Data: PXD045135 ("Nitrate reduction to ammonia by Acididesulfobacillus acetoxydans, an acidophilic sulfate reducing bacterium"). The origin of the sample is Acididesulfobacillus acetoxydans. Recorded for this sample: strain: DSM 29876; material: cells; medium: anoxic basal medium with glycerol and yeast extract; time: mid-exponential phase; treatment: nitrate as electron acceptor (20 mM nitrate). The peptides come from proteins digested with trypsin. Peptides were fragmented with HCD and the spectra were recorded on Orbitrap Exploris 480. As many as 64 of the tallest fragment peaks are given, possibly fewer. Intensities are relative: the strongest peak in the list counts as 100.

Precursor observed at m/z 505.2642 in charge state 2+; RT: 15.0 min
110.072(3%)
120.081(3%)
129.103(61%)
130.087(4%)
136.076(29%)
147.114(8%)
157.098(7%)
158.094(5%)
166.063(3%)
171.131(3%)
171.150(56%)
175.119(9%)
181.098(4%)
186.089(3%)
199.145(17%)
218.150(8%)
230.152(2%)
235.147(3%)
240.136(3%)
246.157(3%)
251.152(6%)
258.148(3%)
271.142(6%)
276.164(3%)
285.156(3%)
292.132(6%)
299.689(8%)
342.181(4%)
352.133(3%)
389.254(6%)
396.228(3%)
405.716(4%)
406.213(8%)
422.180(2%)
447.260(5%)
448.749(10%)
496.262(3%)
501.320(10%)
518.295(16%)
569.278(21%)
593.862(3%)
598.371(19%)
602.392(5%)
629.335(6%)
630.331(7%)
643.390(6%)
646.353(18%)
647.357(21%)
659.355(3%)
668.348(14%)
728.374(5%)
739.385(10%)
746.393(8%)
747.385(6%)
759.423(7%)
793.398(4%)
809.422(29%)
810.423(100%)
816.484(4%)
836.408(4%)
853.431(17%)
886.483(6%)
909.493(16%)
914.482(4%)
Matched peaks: y1 = 147.114, y2 = 218.150, y4 = 406.213, y5 = 569.278, y6 = 668.348, y7 = 739.385, y8 = 853.431, b2 = 157.098, b3 = 271.142, b4 = 342.181, y1-NH3 = 130.087, y8-NH3 = 836.408, a2 = 129.103, precursor-H2O²⁺ = 496.262, internal-VNA = 285.156, internal-YGM = 352.133, Y immonium = 136.076
Possible peptides:
  GVNAVYGMAK 0.99
Formula: C44H72N12O13S | Calculated mass: 1008.5063 Da | Precursor mass error: +7.5 ppm | Intensity explained: 31% | Bond coverage: 7 of 9 | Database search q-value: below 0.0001 | From protein: Peptidase M20 (DEACI_2438, A0A8S0X5M1) | Neutral mass: 1008.514 Da | Order taken from the database: G1-V2, G7-M8
Probable second peptide in the scan: VVYQELTR [z=2] - y1 = 175.119, b2 = 199.145, y3 = 389.254, y4 = 518.295, y5 = 646.353, y6 = 809.422